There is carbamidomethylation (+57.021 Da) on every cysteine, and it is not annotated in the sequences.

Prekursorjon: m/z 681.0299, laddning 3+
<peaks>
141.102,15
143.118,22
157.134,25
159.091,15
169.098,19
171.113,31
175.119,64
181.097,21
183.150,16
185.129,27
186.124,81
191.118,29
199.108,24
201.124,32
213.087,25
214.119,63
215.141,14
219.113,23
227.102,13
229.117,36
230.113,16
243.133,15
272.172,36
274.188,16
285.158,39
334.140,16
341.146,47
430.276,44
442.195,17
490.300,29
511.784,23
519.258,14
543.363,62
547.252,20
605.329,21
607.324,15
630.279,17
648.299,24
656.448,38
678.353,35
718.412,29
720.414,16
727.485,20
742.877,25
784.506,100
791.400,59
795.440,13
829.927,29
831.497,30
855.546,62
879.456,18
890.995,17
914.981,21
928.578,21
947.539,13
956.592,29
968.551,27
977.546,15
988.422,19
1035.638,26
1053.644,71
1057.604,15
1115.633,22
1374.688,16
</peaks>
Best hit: FADGGVTPDQPTAGAILALAR
ID confidence: very strong
Molecular formula: C90H145N25O29 | Theoretical neutral mass: 2040.0640 Da | Precursor error: +1.9 ppm | Intensity explained: 42% | Species: Frankia alni | Residues the ladder does not order: F1-A2, G4-V6, P8-Q10, A18-A20
Fragment assignments: 175.119: y1, 430.276: y4, 543.363: y5, 656.448: y6, 727.485: y7, 784.506: y8, 855.546: y9, 956.592: y10, 1053.644: y11, 219.113: b2, 334.140: b3, 547.252: b6, 648.299: b7, 1035.638: y11-H2O, 191.118: a2, 519.258: a6, 214.119: internal GGV, 230.113: internal TAG, 341.146: internal PDQ, 442.195: internal TPDQ

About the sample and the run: Sample from Frankia alni ACN14a. Conditions of this sample: strain: ACN14a. The protein sample was treated with trypsin for digestion. The measurements were made on Q Exactive.